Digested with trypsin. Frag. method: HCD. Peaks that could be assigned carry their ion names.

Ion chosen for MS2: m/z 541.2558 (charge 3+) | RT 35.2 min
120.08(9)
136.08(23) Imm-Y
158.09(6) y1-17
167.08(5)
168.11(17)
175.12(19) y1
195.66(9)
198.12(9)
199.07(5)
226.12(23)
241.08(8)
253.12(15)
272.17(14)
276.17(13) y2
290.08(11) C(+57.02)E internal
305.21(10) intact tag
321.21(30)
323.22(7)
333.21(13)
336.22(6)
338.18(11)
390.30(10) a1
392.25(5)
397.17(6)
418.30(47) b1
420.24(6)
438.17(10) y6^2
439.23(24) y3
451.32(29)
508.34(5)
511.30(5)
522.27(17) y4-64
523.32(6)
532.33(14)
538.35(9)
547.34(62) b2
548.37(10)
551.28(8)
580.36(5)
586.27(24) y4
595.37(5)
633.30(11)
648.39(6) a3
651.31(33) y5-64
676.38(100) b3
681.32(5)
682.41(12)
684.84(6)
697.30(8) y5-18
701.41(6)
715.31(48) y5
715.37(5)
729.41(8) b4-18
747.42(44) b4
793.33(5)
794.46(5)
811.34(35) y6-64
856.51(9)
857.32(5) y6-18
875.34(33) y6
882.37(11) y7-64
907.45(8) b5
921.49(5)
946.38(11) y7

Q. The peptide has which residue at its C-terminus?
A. Arginine, written R.

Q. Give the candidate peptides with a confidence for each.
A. (+304.21)-IEEAC(+57.02)EM(+15.99)YTR (99%)

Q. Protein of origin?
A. Beta-soluble NSF attachment protein (Napb, P28663), residues 38 to 47.

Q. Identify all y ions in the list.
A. y1, y2, y3, y4, y5, y6 and y7.